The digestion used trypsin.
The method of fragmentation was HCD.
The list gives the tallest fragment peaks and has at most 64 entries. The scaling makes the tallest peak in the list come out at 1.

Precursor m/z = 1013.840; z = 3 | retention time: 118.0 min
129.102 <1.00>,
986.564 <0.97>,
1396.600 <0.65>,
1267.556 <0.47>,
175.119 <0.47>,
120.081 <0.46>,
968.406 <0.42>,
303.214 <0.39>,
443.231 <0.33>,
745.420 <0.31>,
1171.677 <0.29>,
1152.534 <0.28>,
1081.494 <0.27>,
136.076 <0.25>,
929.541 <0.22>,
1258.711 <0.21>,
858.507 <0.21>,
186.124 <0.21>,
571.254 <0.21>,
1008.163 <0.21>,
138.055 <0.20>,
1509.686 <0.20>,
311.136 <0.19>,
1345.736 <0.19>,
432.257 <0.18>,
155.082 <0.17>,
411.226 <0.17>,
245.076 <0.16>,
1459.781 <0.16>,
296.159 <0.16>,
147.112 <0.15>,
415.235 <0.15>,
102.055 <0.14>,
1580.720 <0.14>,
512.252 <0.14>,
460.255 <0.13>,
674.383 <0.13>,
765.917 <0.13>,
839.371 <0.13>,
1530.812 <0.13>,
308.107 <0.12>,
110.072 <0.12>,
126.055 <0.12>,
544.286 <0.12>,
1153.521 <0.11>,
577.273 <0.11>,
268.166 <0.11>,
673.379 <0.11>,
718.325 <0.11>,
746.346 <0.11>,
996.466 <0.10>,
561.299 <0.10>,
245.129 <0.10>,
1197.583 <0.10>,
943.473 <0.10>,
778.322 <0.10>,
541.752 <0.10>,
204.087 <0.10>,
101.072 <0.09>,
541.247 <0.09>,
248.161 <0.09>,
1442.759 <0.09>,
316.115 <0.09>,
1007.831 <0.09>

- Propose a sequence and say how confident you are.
  [Gln->pyro-Glu]-QAQQERDELADEIANSSGKGALALEEKR
Probability correct: 99%

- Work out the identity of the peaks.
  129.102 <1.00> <?>,
986.564 <0.97> <y9>,
1396.600 <0.65> <b12>,
1267.556 <0.47> <b11>,
175.119 <0.47> <y1>,
120.081 <0.46> <?>,
968.406 <0.42> <b8>,
303.214 <0.39> <y2>,
443.231 <0.33> <?>,
745.420 <0.31> <y6>,
1171.677 <0.29> <y11>,
1152.534 <0.28> <b10>,
1081.494 <0.27> <b9>,
136.076 <0.25> <?>,
929.541 <0.22> <y8>,
1258.711 <0.21> <y12>,
858.507 <0.21> <y7>,
186.124 <0.21> <internal GK>,
571.254 <0.21> <?>,
1008.163 <0.21> <prec-NH3^3>,
138.055 <0.20> <?>,
1509.686 <0.20> <b13>,
311.136 <0.19> <b3>,
1345.736 <0.19> <y13>,
432.257 <0.18> <y3>,
155.082 <0.17> <a2>,
411.226 <0.17> <?>,
245.076 <0.16> <internal DE>,
1459.781 <0.16> <y14>,
296.159 <0.16> <?>,
147.112 <0.15> <?>,
415.235 <0.15> <y3-NH3>,
102.055 <0.14> <imm(E)>,
1580.720 <0.14> <b14>,
512.252 <0.14> <?>,
460.255 <0.13> <?>,
674.383 <0.13> <y5>,
765.917 <0.13> <y15^2>,
839.371 <0.13> <b7>,
1530.812 <0.13> <y15>,
308.107 <0.12> <?>,
110.072 <0.12> <?>,
126.055 <0.12> <?>,
544.286 <0.12> <?>,
1153.521 <0.11> <?>,
577.273 <0.11> <?>,
268.166 <0.11> <?>,
673.379 <0.11> <y13^2>,
718.325 <0.11> <?>,
746.346 <0.11> <b13-H2O^2>,
996.466 <0.10> <?>,
561.299 <0.10> <y4>,
245.129 <0.10> <?>,
1197.583 <0.10> <?>,
943.473 <0.10> <?>,
778.322 <0.10> <?>,
541.752 <0.10> <b9^2 iso1>,
204.087 <0.10> <?>,
101.072 <0.09> <imm(Q)>,
541.247 <0.09> <b9^2>,
248.161 <0.09> <?>,
1442.759 <0.09> <y14-NH3>,
316.115 <0.09> <internal ADE>,
1007.831 <0.09> <prec-H2O^3>

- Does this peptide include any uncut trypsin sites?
  3 missed, following R6, K19 and K27.

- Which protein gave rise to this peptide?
  Myosin-9 (MYH9, P35579), residues 1698 to 1725.